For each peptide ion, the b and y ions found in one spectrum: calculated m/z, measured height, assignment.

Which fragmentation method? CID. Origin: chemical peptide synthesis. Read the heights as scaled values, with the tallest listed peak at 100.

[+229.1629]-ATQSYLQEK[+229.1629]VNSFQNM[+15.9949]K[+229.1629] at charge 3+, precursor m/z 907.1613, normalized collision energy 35
754.430 100 b9 2+
803.964 100 b10 2+
860.985 100 b11 2+
1042.065 33 b14 2+
1099.086 67 b15 2+
1150.594 33 b8

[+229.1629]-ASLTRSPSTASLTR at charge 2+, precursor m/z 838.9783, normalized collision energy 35
301.207 11 b1
388.239 16 b2
476.283 5 y4
501.323 21 b3
547.320 16 y5
565.822 11 b9 2+
588.820 11 y11 2+
601.341 5 b10 2+
602.371 16 b4
645.362 53 y12 2+
648.367 5 y6
688.878 37 y13 2+
701.399 37 b12 2+
735.400 5 y7
751.922 89 b13 2+
758.472 58 b5
832.452 53 y8
845.504 5 b6
919.484 79 y9
1029.589 16 b8
1075.585 5 y10
1130.637 16 b9
1201.674 5 b10
1288.706 11 b11
1289.717 5 y12
1401.790 11 b12
1502.838 100 b13

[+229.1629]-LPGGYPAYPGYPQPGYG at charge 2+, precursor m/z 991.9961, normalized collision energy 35
343.254 1 b1
393.177 14 y4
618.288 23 y6
717.413 10 b5
781.352 2 y7
885.503 9 b7
935.426 94 y9
1048.567 100 b8
1098.489 8 y10
1202.641 2 b10
1266.579 8 y12
1365.704 39 b11
1590.815 14 b13
1640.738 1 y16